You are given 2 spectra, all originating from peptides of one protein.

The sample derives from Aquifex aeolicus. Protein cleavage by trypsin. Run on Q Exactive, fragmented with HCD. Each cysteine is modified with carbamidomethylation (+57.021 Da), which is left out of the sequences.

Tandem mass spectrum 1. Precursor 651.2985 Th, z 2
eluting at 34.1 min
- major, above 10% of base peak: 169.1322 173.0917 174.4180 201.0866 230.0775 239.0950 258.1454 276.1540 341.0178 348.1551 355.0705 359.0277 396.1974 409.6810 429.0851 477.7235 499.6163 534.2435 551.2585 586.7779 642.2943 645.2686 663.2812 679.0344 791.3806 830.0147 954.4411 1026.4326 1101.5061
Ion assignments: 642.2943 prec-H2O++, 954.4411 y7+, 791.3806 y6+, 201.0866 b2+, 663.2812 y5+, 1101.5061 y8+, 551.2585 y8++, 477.7235 y7++, 258.1454 y2-H2O+, 276.1540 y2+, 173.0917 a2+, 586.7779 y9++, 534.2435 y4+, 1026.4326 b8+, 645.2686 y5-H2O+, 396.1974 y6++, 348.1551 b3+
Top hit: EAFYKEEEEK (99%)

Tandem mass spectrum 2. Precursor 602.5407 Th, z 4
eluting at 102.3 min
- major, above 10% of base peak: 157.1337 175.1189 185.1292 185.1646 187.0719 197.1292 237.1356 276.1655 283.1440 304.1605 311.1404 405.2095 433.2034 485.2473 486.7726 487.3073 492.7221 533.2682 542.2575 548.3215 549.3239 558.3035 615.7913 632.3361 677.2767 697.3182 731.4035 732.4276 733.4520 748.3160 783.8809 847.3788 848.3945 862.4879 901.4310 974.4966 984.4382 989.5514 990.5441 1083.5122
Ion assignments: 697.3182 y11++, 748.3160 y6+, 847.3788 y7+, 492.7221 y8++, 984.4382 y8+, 901.4310 b8+, 157.1337 a2+, 615.7913 y10++, 175.1189 y1+, 283.1440 int(YF-CO), 311.1404 int(YF), 237.1356 int(VH), 304.1605 y2+, 1083.5122 y9+, 185.1292 b2+, 433.2034 y3+, 677.2767 y5+, 542.2575 y9++
Top hit: ALKEESNEIYFVHVAEDEER (99%)

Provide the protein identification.
Dihydroorotate dehydrogenase electron transfer subunit iron-sulphur cluster binding domain-containing protein (aq_2098, O67867).

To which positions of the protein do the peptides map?
ALKEESNEIYFVHVAEDEER (115-134), EAFYKEEEEK (253-262).

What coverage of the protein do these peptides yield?
A total of 30 of 279 residues (11%).